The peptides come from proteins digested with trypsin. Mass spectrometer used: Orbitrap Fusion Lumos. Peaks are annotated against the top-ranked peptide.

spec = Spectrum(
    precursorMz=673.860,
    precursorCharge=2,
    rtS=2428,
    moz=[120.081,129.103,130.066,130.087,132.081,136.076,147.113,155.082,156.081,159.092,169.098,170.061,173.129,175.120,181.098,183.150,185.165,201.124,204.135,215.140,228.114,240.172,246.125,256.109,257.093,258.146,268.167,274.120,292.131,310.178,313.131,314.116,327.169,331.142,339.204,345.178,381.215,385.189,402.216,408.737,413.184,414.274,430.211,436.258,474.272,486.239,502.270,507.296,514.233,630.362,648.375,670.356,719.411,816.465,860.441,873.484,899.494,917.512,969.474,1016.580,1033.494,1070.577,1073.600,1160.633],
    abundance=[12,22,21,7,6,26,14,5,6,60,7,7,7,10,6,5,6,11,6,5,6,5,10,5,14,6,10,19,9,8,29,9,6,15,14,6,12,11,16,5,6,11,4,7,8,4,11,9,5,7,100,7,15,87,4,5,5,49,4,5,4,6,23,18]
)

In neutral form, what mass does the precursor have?
In daltons, 1345.705, from (m/z − 1.00728) × 2.

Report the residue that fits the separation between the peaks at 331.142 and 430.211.
The spacing comes out at 99.069. That corresponds to valine (V), residue mass 99.068.

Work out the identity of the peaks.
m/z 648.375: y(6)
m/z 816.465: y(8)
m/z 159.092: immonium W
m/z 917.512: y(9)
m/z 313.131: b(3)-H2O
m/z 136.076: immonium Y
m/z 1073.600: y(11)
m/z 129.103: y(1)-H2O
m/z 274.120: b(2)
m/z 1160.633: y(12)
m/z 402.216: a(4)
m/z 331.142: b(3)
m/z 719.411: y(7)
m/z 147.113: y(1)
m/z 339.204: internal-APGI
m/z 381.215: y(3)
m/z 201.124: internal-VT
m/z 502.270: internal-PGIAY
m/z 268.167: internal-PGI
m/z 246.125: a(2)
m/z 507.296: internal-PAPGIA
m/z 310.178: y(2)
m/z 173.129: internal-VT-CO
m/z 436.258: internal-PAPGI
m/z 169.098: internal-PA
m/z 130.087: y(1)-NH3
m/z 258.146: internal-GVT
m/z 345.178: internal-SGVT
m/z 155.082: internal-PG
m/z 408.737: y(8)^2
m/z 1016.580: y(10)
m/z 256.109: b(2)-H2O
m/z 899.494: y(9)-H2O
m/z 430.211: b(4)

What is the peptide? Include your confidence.
#1 WSGVTPAPGIAYK (prob. 99%)